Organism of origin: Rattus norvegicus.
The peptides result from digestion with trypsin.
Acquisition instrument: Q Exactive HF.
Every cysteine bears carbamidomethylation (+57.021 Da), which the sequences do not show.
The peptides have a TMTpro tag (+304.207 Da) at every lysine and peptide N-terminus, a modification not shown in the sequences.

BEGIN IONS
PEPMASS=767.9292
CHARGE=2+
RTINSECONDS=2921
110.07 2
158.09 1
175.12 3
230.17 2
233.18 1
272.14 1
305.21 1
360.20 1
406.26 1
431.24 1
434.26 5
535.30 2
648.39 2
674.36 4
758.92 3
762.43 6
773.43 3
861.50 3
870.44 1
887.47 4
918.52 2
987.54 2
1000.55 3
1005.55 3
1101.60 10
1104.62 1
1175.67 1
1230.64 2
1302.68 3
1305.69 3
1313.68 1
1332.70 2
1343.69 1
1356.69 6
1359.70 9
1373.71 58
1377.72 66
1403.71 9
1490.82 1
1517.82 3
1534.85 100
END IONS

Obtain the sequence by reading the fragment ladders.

Precursor: m/z 767.9292; charge: 2+; neutral mass: 1533.844 Da.

y ions in order from the C-terminus, measured from water plus a proton (19.018):
y1 175.12: +156.10 = R
y(n) 360.20: +185.08 = maybe A + N, or G + Q; order not shown
y(n) 431.24: +71.04 = A
y(n) 674.36: +243.12 = maybe G + W, or R + S; order not shown
y(n) 773.43: +99.07 = V
y(n) 887.47: +114.04 = N
y(n) 1000.55: +113.08 = L/I
y(n) 1101.60: +101.05 = T
From the final y ion to the whole peptide (MH+): 433.25 = E with the terminal +304.21

b ladder, read from the N-terminal end, beginning with a proton (1.007):
b1 434.26: +433.25 = E with the terminal +304.21
b2 535.30: +101.04 = T
b3 648.39: +113.09 = L/I
b4 762.43: +114.04 = N
b5 861.50: +99.07 = V
b6 918.52: +57.02 = G
b7 1005.55: +87.03 = S
b8 1104.62: +99.07 = V

These singly charged ions give only part of the sequence: ETLNVGSVA<gap 185.08>R. Leu and Ile weigh the same, so both are written L.

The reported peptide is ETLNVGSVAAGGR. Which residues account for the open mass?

185.08 Da is AGG, whose residues add up to 185.080.
Whole peptide: calculated 1533.844 Da, measured 1533.844.

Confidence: very strong, 99%
Peak assignments:
158.09  y1-NH3
175.12  y1
272.14  y3-NH3
305.21  whole tag
360.20  y4
406.26  a1
431.24  y5
434.26  b1
535.30  b2
648.39  b3
674.36  y8
758.92  precursor-H2O++
762.43  b4
773.43  y9
861.50  b5
870.44  y10-NH3
887.47  y10
918.52  b6
987.54  b7-H2O
1000.55  y11
1005.55  b7
1101.60  y12
1104.62  b8
1534.85  precursor